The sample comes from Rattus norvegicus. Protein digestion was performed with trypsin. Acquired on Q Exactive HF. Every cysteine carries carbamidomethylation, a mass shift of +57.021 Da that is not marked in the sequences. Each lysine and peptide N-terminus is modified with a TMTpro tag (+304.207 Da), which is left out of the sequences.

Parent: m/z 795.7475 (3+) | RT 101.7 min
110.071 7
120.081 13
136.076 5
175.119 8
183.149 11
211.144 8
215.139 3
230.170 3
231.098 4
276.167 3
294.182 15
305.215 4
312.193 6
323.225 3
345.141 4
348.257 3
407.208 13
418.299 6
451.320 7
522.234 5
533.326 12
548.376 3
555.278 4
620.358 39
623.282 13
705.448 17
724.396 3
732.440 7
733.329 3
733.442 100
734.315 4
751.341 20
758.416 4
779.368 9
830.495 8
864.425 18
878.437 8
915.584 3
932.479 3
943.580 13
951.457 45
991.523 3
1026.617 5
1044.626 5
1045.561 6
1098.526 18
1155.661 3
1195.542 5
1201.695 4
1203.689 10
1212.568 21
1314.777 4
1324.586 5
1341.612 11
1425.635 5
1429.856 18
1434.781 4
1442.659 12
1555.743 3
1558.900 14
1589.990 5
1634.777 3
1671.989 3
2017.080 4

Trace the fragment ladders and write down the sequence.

The precursor at m/z 795.7475, charge 3+, has a neutral mass of 2384.221 Da.

y-ion series, C-terminus onward, starting at 19.018 (water plus a proton):
y1 175.119: +156.101 = R
y2 276.167: +101.048 = T
y3 407.208: +131.041 = M
y4 522.234: +115.026 = D
y5 623.282: +101.048 = T
y6 751.341: +128.059 = Q
y7 864.425: +113.084 = L/I
y8 951.457: +87.032 = S
y9 1098.526: +147.069 = F
y10 1212.568: +114.042 = N
y11 1341.612: +129.044 = E
y12 1442.659: +101.047 = T
y13 1555.743: +113.084 = L/I
From the final y ion to the full peptide (MH+): 829.48 = an unresolved gap

For the b series, read from the N-terminus and start from a proton (1.007):
b1 418.299: +417.292 = L/I with the terminal +304.21
b2 533.326: +115.027 = D
b3 620.358: +87.032 = S
b4 733.442: +113.084 = L/I
b5 830.495: +97.053 = P
b6 943.580: +113.085 = L/I
b7 1044.626: +101.046 = T
b? 1434.781: +390.155 = an unresolved gap

IDSLPLTENFSLQTDMTR is the matched peptide, and its calculated mass is 2384.222 Da. The masses do not tell L from I, so that choice is not read from the ladders.

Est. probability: 99%
Fragment annotation:
F immonium 120.081
y1 175.119
int. LP-CO 183.149
int. LP 211.144
int. LT 215.139
int. TE 231.098
y2 276.167
int. PLT-H2O 294.182
whole tag 305.215
int. PLT 312.193
int. TEN 345.141
y3 407.208
b1 418.299
y4 522.234
b2 533.326
int. PLTEN 555.278
b3 620.358
y5 623.282
a4 705.448
y6-H2O 733.329
b4 733.442
y6-NH3 734.315
y6 751.341
b5 830.495
y7 864.425
a6 915.584
b6 943.580
y8 951.457
b7-H2O 1026.617
b7 1044.626
y9 1098.526
b8-H2O 1155.661
y10-NH3 1195.542
y10 1212.568
y11-NH3 1324.586
y11 1341.612
y12-NH3 1425.635
b10 1434.781
y12 1442.659
y13 1555.743
y14-H2O 1634.777